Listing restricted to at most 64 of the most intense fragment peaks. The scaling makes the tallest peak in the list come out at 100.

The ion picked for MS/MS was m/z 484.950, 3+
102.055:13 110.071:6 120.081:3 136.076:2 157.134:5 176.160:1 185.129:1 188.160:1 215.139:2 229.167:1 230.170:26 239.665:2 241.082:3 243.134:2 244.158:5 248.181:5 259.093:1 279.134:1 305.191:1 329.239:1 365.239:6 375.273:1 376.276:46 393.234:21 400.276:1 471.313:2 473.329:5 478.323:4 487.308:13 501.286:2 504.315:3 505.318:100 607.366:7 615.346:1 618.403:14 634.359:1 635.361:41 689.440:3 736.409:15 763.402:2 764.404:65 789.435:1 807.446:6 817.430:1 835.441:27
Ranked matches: {"[TMT6plex]-YIEEAIEK[TMT6plex]": 0.99}
Modified residues: a TMT 6/10/11-plex tag on the N-terminus and a TMT 6/10/11-plex tag on K8
Calculated mass: 1451.8277 Da
Matched intensity: 91%
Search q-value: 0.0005
Measured neutral mass: 1451.828 Da
Residues the ladder does not order: I2-E3
Annotated peaks:
376.276: y_1
505.318: y_2
618.403: y_3
689.440: y_4
393.234: b_1
635.361: b_3
764.404: b_4
835.441: b_5
487.308: y_2-H2O
244.158: y_2-H2O^2
817.430: b_5-H2O
365.239: a_1
478.323: a_2
607.366: a_3
736.409: a_4
807.446: a_5
157.134: int AI-CO
185.129: int AI
215.139: int IE-CO
241.082: int EE-H2O
243.134: int IE
259.093: int EE
102.055: imm. E
136.076: imm. Y
230.170: tag ion

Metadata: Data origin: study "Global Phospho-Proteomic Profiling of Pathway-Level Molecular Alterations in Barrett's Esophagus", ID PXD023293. Sample: Homo sapiens. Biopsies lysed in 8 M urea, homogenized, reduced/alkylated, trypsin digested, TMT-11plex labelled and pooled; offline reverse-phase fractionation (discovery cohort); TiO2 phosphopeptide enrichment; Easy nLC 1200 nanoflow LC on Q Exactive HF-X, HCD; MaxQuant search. The sample: material: esophageal biopsy; multiplexed: Barrett's esophagus, paired adjacent normal and non-Barrett's control biopsies. The digestion used trypsin. Analysis was carried out on Q Exactive HF-X. Charge deconvolution was applied to those fragments whose charge was readable.